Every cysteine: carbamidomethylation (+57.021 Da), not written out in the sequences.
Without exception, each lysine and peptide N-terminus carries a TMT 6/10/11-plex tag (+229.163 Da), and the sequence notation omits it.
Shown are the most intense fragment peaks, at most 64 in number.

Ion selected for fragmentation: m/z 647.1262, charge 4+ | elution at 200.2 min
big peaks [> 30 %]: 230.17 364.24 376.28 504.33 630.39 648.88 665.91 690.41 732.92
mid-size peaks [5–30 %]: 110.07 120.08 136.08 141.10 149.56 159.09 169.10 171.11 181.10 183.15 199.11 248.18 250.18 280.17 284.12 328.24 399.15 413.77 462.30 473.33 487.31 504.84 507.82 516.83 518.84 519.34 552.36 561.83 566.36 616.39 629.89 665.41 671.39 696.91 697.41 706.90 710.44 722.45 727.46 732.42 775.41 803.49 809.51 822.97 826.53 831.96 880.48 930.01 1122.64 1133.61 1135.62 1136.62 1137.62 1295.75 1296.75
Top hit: not identified
Measured neutral mass: 2584.476 Da

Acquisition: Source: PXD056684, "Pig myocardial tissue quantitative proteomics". Species sampled: Sus scrofa domesticus. The sample: strain: Large White; material: myocardial tissue. The proteins underwent trypsin digestion. Instrument: Orbitrap Fusion (fragmentation by HCD).